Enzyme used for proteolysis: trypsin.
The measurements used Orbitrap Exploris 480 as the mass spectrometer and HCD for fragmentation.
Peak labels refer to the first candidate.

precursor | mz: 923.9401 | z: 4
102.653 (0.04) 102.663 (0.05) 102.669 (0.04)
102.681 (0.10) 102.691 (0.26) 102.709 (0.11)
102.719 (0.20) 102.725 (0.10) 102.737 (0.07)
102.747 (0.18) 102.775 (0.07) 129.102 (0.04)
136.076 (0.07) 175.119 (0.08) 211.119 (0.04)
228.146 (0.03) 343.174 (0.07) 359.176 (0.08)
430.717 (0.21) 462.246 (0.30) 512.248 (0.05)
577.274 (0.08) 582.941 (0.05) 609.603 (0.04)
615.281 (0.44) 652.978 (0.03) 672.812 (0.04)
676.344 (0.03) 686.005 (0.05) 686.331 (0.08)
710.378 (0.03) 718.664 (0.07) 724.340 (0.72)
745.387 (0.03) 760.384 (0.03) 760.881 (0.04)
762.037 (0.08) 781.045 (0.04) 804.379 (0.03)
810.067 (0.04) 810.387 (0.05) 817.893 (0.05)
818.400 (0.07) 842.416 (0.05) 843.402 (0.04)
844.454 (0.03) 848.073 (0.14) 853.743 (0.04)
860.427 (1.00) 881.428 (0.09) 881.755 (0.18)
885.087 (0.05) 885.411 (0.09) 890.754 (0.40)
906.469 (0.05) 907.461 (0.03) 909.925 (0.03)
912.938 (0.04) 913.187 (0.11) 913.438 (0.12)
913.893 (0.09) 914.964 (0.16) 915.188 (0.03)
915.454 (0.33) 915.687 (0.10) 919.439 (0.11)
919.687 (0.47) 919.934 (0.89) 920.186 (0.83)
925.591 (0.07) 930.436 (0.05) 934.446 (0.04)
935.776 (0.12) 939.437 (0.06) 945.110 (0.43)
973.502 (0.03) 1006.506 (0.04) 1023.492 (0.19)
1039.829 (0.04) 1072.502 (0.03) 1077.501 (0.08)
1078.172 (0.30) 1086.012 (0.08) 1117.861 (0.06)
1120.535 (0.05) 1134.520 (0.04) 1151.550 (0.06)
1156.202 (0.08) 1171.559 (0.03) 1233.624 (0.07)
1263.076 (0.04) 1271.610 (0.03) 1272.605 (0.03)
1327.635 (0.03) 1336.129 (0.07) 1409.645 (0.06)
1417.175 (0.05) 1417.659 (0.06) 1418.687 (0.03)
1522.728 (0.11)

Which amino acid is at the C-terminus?
The residue is arginine (R).

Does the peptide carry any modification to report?
No, nothing to report.

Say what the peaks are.
y1 +R = 175.119 | y3 +WT = 462.246 | y4 +D = 577.274 | y5 +V = 676.344 | y7 +PS = 860.427 | y7++ = 430.717 | y8 +Y = 1023.492 | y8++ = 512.248 | y9 +Q = 1151.550 | y12 +GSN = 1409.645 | y13 +L = 1522.728 | b2 +AR = 228.146 | b3 +D = 343.174 | b6++ +MSR = 359.176 | b8 +PT = 915.454 | b11++ +HYE = 672.812 | b15+++ = 615.281 | b16+++ +I = 652.978 | b17+++ +V = 686.005 | b18++ +D = 1086.012 | b18+++ = 724.340 | b19+++ +L = 762.037 | b20+++ +G = 781.045 | b22++ +SN = 1271.610 | b22+++ = 848.073 | b23+++ +Q = 890.754 | b24++ +Y = 1417.175 | b24+++ = 945.110 | y7-H2O = 842.416 | y7-NH3 = 843.402 | y9-NH3 = 1134.520 | y14-H2O++ = 810.387 | b2-NH3 = 211.119 | b15-NH3++ = 913.893 | b18-NH3++ = 1077.501 | b22-NH3++ = 1263.076 | precursor-H2O++++ = 919.439 | precursor-NH3++++ = 919.687 | imm Y = 136.076 | precursor-NH3++++ M+1 = 919.934 | precursor-NH3++++ M+2 = 920.186

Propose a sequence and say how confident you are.
1. ARDMSRPTHYERNNDIVDLGSNQYPSVDWTR | 99%

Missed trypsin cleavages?
Yes: after R2 and R12 (2 in all).

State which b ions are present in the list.
b2, b3, b6, b8, b11, b15, b16, b17, b18, b19, b20, b22, b23 and b24.